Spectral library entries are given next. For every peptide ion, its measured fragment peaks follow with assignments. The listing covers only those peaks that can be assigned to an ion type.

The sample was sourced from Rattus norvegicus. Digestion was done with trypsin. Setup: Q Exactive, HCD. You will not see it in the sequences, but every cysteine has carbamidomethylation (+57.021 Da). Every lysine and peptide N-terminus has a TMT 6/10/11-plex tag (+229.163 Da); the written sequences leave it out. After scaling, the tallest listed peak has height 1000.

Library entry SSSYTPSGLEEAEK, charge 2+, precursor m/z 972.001
#1 Mz = 230.170, i = 1000, ion = tag ion
#2 Mz = 289.207, i = 102, ion = a1
#3 Mz = 317.202, i = 241, ion = b1
#4 Mz = 376.240, i = 90, ion = a2
#5 Mz = 376.275, i = 538, ion = y1
#6 Mz = 404.234, i = 211, ion = b2
#7 Mz = 463.271, i = 134, ion = a3
#8 Mz = 473.256, i = 54, ion = b3-H2O
#9 Mz = 484.240, i = 46, ion = PSGLE internal
#10 Mz = 491.266, i = 409, ion = b3
#11 Mz = 505.318, i = 256, ion = y2
#12 Mz = 576.355, i = 387, ion = y3
#13 Mz = 594.818, i = 50, ion = y9^2
#14 Mz = 626.334, i = 321, ion = a4
#15 Mz = 636.319, i = 106, ion = b4-H2O
#16 Mz = 654.329, i = 566, ion = b4
#17 Mz = 705.397, i = 227, ion = y4
#18 Mz = 727.382, i = 255, ion = a5
#19 Mz = 737.366, i = 104, ion = b5-H2O
#20 Mz = 755.376, i = 739, ion = b5
#21 Mz = 834.439, i = 187, ion = y5
#22 Mz = 939.462, i = 67, ion = b7
#23 Mz = 947.526, i = 56, ion = y6
#24 Mz = 962.996, i = 250, ion = p-H2O^2
#25 Mz = 996.482, i = 120, ion = b8
#26 Mz = 1004.545, i = 169, ion = y7
#27 Mz = 1091.574, i = 133, ion = y8
#28 Mz = 1109.569, i = 88, ion = b9
#29 Mz = 1170.616, i = 86, ion = y9-H2O
#30 Mz = 1188.630, i = 935, ion = y9
#31 Mz = 1238.610, i = 133, ion = b10
#32 Mz = 1289.677, i = 204, ion = y10
#33 Mz = 1367.650, i = 123, ion = b11
#34 Mz = 1438.686, i = 62, ion = b12
#35 Mz = 1452.738, i = 90, ion = y11
#36 Mz = 1539.766, i = 83, ion = y12
#37 Mz = 1567.732, i = 95, ion = b13
#38 Mz = 1626.808, i = 77, ion = y13
P(correct): 99%

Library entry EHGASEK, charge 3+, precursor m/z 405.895
#1 Mz = 102.055, i = 40, ion = immonium E
#2 Mz = 110.071, i = 319, ion = immonium H
#3 Mz = 159.076, i = 18, ion = AS internal
#4 Mz = 189.087, i = 39, ion = SE-CO internal
#5 Mz = 199.071, i = 13, ion = SE-H2O internal
#6 Mz = 216.098, i = 12, ion = GAS internal
#7 Mz = 217.082, i = 14, ion = SE internal
#8 Mz = 230.170, i = 223, ion = tag ion
#9 Mz = 239.634, i = 19, ion = b2-H2O^2
#10 Mz = 244.157, i = 29, ion = y2-H2O^2
#11 Mz = 248.639, i = 1000, ion = b2^2
#12 Mz = 268.144, i = 15, ion = b3-H2O^2
#13 Mz = 277.150, i = 612, ion = b3^2
#14 Mz = 287.673, i = 11, ion = y3-H2O^2
#15 Mz = 312.668, i = 72, ion = b4^2
#16 Mz = 331.218, i = 80, ion = a1
#17 Mz = 347.179, i = 70, ion = b5-H2O^2
#18 Mz = 356.184, i = 33, ion = b5^2
#19 Mz = 359.212, i = 317, ion = b1
#20 Mz = 376.275, i = 319, ion = y1
#21 Mz = 399.891, i = 23, ion = p-H2O^3
#22 Mz = 429.238, i = 13, ion = y6^2
#23 Mz = 468.276, i = 59, ion = a2
#24 Mz = 487.307, i = 55, ion = y2-H2O
#25 Mz = 496.271, i = 93, ion = b2
#26 Mz = 505.318, i = 166, ion = y2
#27 Mz = 553.293, i = 116, ion = b3
#28 Mz = 574.338, i = 31, ion = y3-H2O
#29 Mz = 592.349, i = 327, ion = y3
#30 Mz = 596.334, i = 29, ion = a4
#31 Mz = 624.330, i = 27, ion = b4
#32 Mz = 663.387, i = 67, ion = y4
#33 Mz = 720.408, i = 48, ion = y5
P(correct): 99%

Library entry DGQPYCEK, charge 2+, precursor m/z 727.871
#1 Mz = 230.170, i = 783, ion = tag ion
#2 Mz = 233.128, i = 49, ion = PY-CO internal
#3 Mz = 261.123, i = 37, ion = PY internal
#4 Mz = 345.197, i = 411, ion = b1
#5 Mz = 374.223, i = 54, ion = a2
#6 Mz = 376.275, i = 352, ion = y1
#7 Mz = 402.218, i = 280, ion = b2
#8 Mz = 421.153, i = 50, ion = PYC internal
#9 Mz = 463.236, i = 37, ion = y5^2
#10 Mz = 502.282, i = 552, ion = a3
#11 Mz = 505.318, i = 156, ion = y2
#12 Mz = 512.268, i = 21, ion = b3-H2O
#13 Mz = 530.277, i = 876, ion = b3
#14 Mz = 550.196, i = 38, ion = PYCE internal
#15 Mz = 627.329, i = 59, ion = b4
#16 Mz = 665.348, i = 301, ion = y3
#17 Mz = 718.865, i = 62, ion = p-H2O^2
#18 Mz = 719.358, i = 154, ion = p-NH3^2
#19 Mz = 762.397, i = 107, ion = a5
#20 Mz = 790.392, i = 136, ion = b5
#21 Mz = 828.411, i = 123, ion = y4
#22 Mz = 907.455, i = 27, ion = y5-H2O
#23 Mz = 922.427, i = 81, ion = a6
#24 Mz = 925.464, i = 1000, ion = y5
#25 Mz = 950.422, i = 74, ion = b6
#26 Mz = 1036.497, i = 53, ion = y6-NH3
#27 Mz = 1051.471, i = 41, ion = a7
#28 Mz = 1053.525, i = 21, ion = y6
#29 Mz = 1079.465, i = 118, ion = b7
#30 Mz = 1093.519, i = 26, ion = y7-NH3
#31 Mz = 1110.544, i = 256, ion = y7
P(correct): 99%

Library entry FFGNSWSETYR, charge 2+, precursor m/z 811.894
#1 Mz = 102.055, i = 38, ion = immonium E
#2 Mz = 112.087, i = 53, ion = immonium R-NH3
#3 Mz = 120.081, i = 71, ion = immonium F
#4 Mz = 136.076, i = 211, ion = immonium Y
#5 Mz = 158.092, i = 121, ion = y1-NH3
#6 Mz = 159.092, i = 275, ion = immonium W
#7 Mz = 175.119, i = 453, ion = y1
#8 Mz = 217.082, i = 43, ion = SE internal
#9 Mz = 230.170, i = 1000, ion = tag ion
#10 Mz = 237.123, i = 121, ion = TY-CO internal
#11 Mz = 265.118, i = 48, ion = TY internal
#12 Mz = 274.119, i = 32, ion = SW internal
#13 Mz = 300.119, i = 54, ion = SET-H2O internal
#14 Mz = 318.130, i = 34, ion = SET internal
#15 Mz = 321.156, i = 138, ion = y2-NH3
#16 Mz = 338.182, i = 111, ion = y2
#17 Mz = 349.244, i = 277, ion = a1
#18 Mz = 377.239, i = 381, ion = b1
#19 Mz = 422.203, i = 62, ion = y3-NH3
#20 Mz = 439.230, i = 232, ion = y3
#21 Mz = 496.312, i = 71, ion = a2
#22 Mz = 524.307, i = 148, ion = b2
#23 Mz = 568.272, i = 46, ion = y4
#24 Mz = 581.327, i = 79, ion = b3
#25 Mz = 655.303, i = 79, ion = y5
#26 Mz = 667.375, i = 43, ion = a4
#27 Mz = 695.372, i = 200, ion = b4
#28 Mz = 754.409, i = 95, ion = a5
#29 Mz = 764.392, i = 70, ion = b5-H2O
#30 Mz = 782.403, i = 292, ion = b5
#31 Mz = 802.889, i = 87, ion = p-H2O^2
#32 Mz = 841.383, i = 78, ion = y6
#33 Mz = 928.413, i = 72, ion = y7
#34 Mz = 940.487, i = 89, ion = a6
#35 Mz = 950.472, i = 46, ion = b6-H2O
#36 Mz = 968.481, i = 93, ion = b6
#37 Mz = 1037.506, i = 54, ion = b7-H2O
#38 Mz = 1042.461, i = 59, ion = y8
#39 Mz = 1055.518, i = 100, ion = b7
#40 Mz = 1099.481, i = 187, ion = y9
#41 Mz = 1156.558, i = 44, ion = a8
#42 Mz = 1166.546, i = 45, ion = b8-H2O
#43 Mz = 1184.559, i = 152, ion = b8
#44 Mz = 1229.530, i = 39, ion = y10-NH3
#45 Mz = 1246.548, i = 362, ion = y10
#46 Mz = 1285.607, i = 72, ion = b9
P(correct): 99%

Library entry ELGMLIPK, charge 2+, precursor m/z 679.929
#1 Mz = 230.170, i = 551, ion = tag ion
#2 Mz = 302.154, i = 45, ion = LGM internal
#3 Mz = 331.218, i = 33, ion = a1
#4 Mz = 359.213, i = 315, ion = b1
#5 Mz = 376.276, i = 200, ion = y1
#6 Mz = 472.295, i = 170, ion = b2
#7 Mz = 473.328, i = 1000, ion = y2
#8 Mz = 529.318, i = 199, ion = b3
#9 Mz = 586.412, i = 137, ion = y3
#10 Mz = 632.363, i = 62, ion = a4
#11 Mz = 660.358, i = 360, ion = b4
#12 Mz = 670.922, i = 50, ion = p-H2O^2
#13 Mz = 699.495, i = 45, ion = y4
#14 Mz = 773.444, i = 610, ion = b5
#15 Mz = 886.525, i = 380, ion = b6
P(correct): 99%

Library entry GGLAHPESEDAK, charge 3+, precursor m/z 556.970
#1 Mz = 102.055, i = 23, ion = immonium E
#2 Mz = 110.072, i = 682, ion = immonium H
#3 Mz = 189.087, i = 20, ion = ES-CO internal
#4 Mz = 199.071, i = 16, ion = ES-H2O internal
#5 Mz = 199.108, i = 289, ion = PE-CO internal
#6 Mz = 217.082, i = 22, ion = ES internal
#7 Mz = 227.102, i = 209, ion = PE internal
#8 Mz = 230.170, i = 177, ion = tag ion
#9 Mz = 235.119, i = 27, ion = HP internal
#10 Mz = 287.191, i = 13, ion = b1
#11 Mz = 296.124, i = 32, ion = PES-H2O internal
#12 Mz = 314.134, i = 77, ion = PES internal
#13 Mz = 332.109, i = 12, ion = SED internal
#14 Mz = 333.200, i = 151, ion = b5^2
#15 Mz = 344.213, i = 62, ion = b2
#16 Mz = 376.276, i = 182, ion = y1
#17 Mz = 381.726, i = 17, ion = b6^2
#18 Mz = 429.302, i = 153, ion = a3
#19 Mz = 443.178, i = 24, ion = PESE internal
#20 Mz = 446.247, i = 54, ion = b7^2
#21 Mz = 447.313, i = 393, ion = y2
#22 Mz = 457.297, i = 461, ion = b3
#23 Mz = 480.760, i = 13, ion = b8-H2O^2
#24 Mz = 489.763, i = 15, ion = b8^2
#25 Mz = 493.753, i = 41, ion = y7-H2O^2
#26 Mz = 500.339, i = 172, ion = a4
#27 Mz = 502.758, i = 81, ion = y7^2
#28 Mz = 528.334, i = 1000, ion = b4
#29 Mz = 550.967, i = 11, ion = p-H2O^3
#30 Mz = 562.286, i = 17, ion = y8-H2O^2
#31 Mz = 562.339, i = 205, ion = y3
#32 Mz = 611.798, i = 27, ion = b10^2
#33 Mz = 637.398, i = 302, ion = a5
#34 Mz = 665.393, i = 311, ion = b5
#35 Mz = 673.371, i = 20, ion = y4-H2O
#36 Mz = 691.382, i = 99, ion = y4
#37 Mz = 760.403, i = 29, ion = y5-H2O
#38 Mz = 778.414, i = 412, ion = y5
#39 Mz = 889.446, i = 79, ion = y6-H2O
#40 Mz = 907.456, i = 162, ion = y6
#41 Mz = 986.498, i = 14, ion = y7-H2O
#42 Mz = 1004.509, i = 157, ion = y7
P(correct): 99%